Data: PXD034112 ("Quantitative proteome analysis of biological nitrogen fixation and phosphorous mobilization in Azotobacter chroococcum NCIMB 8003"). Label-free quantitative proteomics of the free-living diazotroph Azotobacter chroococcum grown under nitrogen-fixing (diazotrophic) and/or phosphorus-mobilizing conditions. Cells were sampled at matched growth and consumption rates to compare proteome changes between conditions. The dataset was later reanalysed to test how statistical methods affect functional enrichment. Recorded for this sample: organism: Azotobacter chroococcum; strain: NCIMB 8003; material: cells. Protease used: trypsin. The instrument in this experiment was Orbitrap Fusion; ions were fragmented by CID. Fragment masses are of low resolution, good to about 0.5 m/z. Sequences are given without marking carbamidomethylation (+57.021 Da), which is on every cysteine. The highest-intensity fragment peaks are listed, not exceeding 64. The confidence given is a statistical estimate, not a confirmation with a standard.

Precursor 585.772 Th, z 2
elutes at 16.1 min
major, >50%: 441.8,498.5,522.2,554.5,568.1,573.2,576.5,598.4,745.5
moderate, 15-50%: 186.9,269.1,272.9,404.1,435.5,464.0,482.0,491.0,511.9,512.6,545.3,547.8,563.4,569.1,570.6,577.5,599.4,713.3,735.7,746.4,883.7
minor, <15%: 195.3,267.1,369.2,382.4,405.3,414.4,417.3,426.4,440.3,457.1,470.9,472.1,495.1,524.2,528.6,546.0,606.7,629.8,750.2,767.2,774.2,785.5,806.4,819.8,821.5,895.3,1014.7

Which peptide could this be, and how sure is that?
AGCHFGHQTR
Conf.: 99%
Lower-ranked matches: none found

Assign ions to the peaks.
[(404.1, "y3"), (405.3, "y3 isotope"), (426.4, "b4"), (441.8, "y7^2+"), (522.2, "y8^2+"), (573.2, "b5"), (576.5, "p-18^2+"), (598.4, "y5"), (599.4, "y5 isotope"), (745.5, "y6"), (767.2, "b7"), (895.3, "b8")]

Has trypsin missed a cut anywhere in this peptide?
None were missed.